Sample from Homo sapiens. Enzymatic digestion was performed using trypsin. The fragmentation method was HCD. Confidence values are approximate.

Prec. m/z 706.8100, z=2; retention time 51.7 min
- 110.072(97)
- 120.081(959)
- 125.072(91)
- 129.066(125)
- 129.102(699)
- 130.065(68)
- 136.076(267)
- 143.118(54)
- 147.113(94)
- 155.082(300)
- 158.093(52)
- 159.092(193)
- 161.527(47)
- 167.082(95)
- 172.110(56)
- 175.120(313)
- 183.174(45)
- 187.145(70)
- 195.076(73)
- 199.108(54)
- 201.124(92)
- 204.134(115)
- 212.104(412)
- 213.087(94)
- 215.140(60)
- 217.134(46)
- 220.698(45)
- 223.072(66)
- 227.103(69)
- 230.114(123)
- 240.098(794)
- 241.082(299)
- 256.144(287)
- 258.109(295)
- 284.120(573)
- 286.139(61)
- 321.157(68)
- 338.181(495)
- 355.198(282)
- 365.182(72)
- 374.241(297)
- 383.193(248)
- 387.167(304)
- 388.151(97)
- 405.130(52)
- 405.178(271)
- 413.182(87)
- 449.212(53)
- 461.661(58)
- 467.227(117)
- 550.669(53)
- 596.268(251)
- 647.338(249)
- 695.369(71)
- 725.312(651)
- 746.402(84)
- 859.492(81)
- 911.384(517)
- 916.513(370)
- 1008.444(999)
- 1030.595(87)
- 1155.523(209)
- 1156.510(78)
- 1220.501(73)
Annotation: 175.120 = y1, 338.181 = y2, 467.227 = y3, 596.268 = y4, 725.312 = y5, 911.384 = y6, 1008.444 = y7, 1155.523 = y8, 258.109 = b2, 405.178 = b3, 158.093 = y1-NH3, 321.157 = y2-NH3, 449.212 = y3-H2O, 240.098 = b2-H2O, 241.082 = b2-NH3, 387.167 = b3-H2O, 388.151 = b3-NH3, 1220.501 = b9-H2O, 230.114 = a2, 413.182 = internal PWE, 120.081 = F immonium, 136.076 = Y immonium, 159.092 = W immonium
Possible identities:
  QEFPWEEEYR, probability 99%
PTMs: none
Monoisotopic mass: 1411.6044 Da
Mass error: +0.7 ppm
Cleavages seen: 8 of 9
Protein: FIGNL1-interacting regulator of recombination and mitosis (FIRRM, Q9NSG2)
Location: 796-805
Species: Homo sapiens
Stretches of unproven order: Q1-E2